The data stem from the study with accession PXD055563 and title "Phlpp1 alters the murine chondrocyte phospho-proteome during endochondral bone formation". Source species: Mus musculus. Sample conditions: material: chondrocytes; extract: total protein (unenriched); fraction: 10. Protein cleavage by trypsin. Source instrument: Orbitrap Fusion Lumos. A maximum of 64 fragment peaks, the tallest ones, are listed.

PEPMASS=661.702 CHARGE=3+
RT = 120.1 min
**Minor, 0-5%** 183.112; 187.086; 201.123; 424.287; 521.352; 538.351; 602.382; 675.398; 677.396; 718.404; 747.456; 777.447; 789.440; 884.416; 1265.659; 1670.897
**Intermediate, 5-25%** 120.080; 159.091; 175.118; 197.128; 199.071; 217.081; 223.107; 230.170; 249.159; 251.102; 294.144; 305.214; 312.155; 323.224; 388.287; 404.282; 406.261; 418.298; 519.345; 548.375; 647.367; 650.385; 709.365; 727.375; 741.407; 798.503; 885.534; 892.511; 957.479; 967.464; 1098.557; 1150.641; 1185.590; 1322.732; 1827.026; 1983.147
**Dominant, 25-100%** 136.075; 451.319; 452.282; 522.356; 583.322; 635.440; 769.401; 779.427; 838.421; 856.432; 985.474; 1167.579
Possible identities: {"(tmtpro)-FMWSEISYLAK(tmtpro)": "near certain"}
Mods: a TMTpro tag on the N-terminus and a TMTpro tag on K11; Monoisotopic mass: 1982.0833 Da; Explained intensity: 74%; Backbone bonds with an ion: 10 of 10; Protein: Alpha-mannosidase 2 (Man2a1, P27046); Measured neutral mass: 1982.084 Da
Annotation: 120.080 imm F, 136.075 imm Y, 159.091 imm W, 183.112 internal IS-H2O, 199.071 internal SE-H2O, 201.123 internal IS, 217.081 internal SE, 223.107 internal SY-CO, 251.102 internal SY, 305.214 tag ion, 424.287 a1, 451.319 y1, 452.282 b1, 522.356 y2, 583.322 b2, 635.440 y3, 741.407 a3, 769.401 b3, 798.503 y4, 838.421 b4-H2O, 856.432 b4, 885.534 y5, 957.479 a5, 967.464 b5-H2O, 985.474 b5, 1098.557 b6, 1167.579 b7-H2O, 1185.590 b7